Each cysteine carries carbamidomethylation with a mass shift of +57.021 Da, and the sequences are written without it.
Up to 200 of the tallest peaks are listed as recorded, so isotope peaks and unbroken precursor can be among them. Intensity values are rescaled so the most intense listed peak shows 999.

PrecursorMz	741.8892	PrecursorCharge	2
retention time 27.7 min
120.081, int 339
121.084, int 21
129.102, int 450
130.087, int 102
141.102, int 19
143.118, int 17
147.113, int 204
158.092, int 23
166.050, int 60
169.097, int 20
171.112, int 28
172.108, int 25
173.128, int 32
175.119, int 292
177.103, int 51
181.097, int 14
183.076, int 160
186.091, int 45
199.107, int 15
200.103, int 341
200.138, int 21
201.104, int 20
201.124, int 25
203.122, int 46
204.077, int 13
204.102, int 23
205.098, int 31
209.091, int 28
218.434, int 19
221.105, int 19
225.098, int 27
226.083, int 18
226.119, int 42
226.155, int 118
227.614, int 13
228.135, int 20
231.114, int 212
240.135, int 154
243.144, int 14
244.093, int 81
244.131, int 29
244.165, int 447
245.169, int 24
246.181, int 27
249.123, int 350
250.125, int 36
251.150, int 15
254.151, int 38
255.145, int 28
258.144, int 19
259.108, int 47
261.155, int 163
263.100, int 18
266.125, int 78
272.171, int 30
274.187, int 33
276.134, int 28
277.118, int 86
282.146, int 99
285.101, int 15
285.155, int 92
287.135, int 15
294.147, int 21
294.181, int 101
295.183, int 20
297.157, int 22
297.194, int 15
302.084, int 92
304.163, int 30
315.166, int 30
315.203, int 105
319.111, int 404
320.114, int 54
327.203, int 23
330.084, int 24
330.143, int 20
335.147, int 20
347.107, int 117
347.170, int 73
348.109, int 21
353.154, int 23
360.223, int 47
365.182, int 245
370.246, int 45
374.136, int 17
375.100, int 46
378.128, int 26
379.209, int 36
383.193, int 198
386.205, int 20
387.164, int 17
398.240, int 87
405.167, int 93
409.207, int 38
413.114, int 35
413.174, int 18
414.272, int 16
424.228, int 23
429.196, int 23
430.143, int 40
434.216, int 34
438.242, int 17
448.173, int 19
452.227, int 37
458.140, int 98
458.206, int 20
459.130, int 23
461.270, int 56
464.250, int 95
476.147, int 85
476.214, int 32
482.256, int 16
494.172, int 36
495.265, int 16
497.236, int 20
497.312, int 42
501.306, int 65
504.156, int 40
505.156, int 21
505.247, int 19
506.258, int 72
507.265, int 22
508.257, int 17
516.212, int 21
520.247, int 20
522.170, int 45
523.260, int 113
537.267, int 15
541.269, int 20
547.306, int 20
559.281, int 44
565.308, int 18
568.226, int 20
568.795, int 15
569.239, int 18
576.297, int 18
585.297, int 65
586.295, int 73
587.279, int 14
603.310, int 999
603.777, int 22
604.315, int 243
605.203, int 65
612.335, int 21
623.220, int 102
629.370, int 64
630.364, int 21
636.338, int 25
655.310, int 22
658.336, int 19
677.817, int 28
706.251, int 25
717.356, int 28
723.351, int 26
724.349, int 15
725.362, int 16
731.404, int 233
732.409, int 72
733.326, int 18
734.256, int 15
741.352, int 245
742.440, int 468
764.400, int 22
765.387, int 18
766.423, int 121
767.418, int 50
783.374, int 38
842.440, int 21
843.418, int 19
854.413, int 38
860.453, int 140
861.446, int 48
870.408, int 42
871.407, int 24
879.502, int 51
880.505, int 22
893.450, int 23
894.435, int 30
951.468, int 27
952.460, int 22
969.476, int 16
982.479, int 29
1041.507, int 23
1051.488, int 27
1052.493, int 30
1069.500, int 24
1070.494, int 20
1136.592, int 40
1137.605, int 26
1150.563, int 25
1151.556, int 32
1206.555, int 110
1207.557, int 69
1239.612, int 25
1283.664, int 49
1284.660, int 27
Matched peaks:
F immonium 120.081
F immonium iso1 121.084
y(1)-H2O 129.102
y(1)-NH3 130.087
y(1) 147.113
a(2) 172.108
b(2)-NH3 183.076
b(2) 200.103
b(2) iso1 201.104
y(2)-H2O 226.155
int SVA-H2O 240.135
y(2) 244.165
y(2) iso1 245.169
int SVA 258.144
int QSV-H2O 297.157
y(3)-H2O 297.194
int QSV 315.166
y(3) 315.203
b(3)-NH3 330.143
b(3) 347.170
int QIH 379.209
int QSVA 386.205
y(4) 414.272
int HQSV 452.227
b(4)-H2O 458.206
b(4) 476.214
y(5) 501.306
int QIHQ 507.265
y(6)-NH3 612.335
y(6) 629.370
b(6) 717.356
y(7) 766.423
b(7) 854.413
y(8) 879.502
y(8) iso1 880.505
b(8) 982.479
a(9) 1041.507
b(9)-H2O 1051.488
b(9)-NH3 1052.493
b(9) 1069.500
y(10) 1136.592
y(10) iso1 1137.605
b(10)-H2O 1150.563
b(10)-NH3 1151.556
b(11) 1239.612
y(11) 1283.664
y(11) iso1 1284.660
Potential peptides:
* AQFEQIHQSVAPK	99%
Mass error: +0.8 ppm | Matched intensity: 29% | Cleavages seen: 11 of 12 | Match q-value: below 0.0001 | Neutral mass: 1481.764 Da

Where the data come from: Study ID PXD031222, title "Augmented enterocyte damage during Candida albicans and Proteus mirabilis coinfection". Organisms in this study: Candida albicans and Proteus mirabilis HI4320. Sample conditions: strain: HI4320; medium: KBM cell culture medium; treatment: none (unconditioned medium); time: 5 h. Cleaved with trypsin. The mass spectrometer used for acquisition was Q Exactive HF.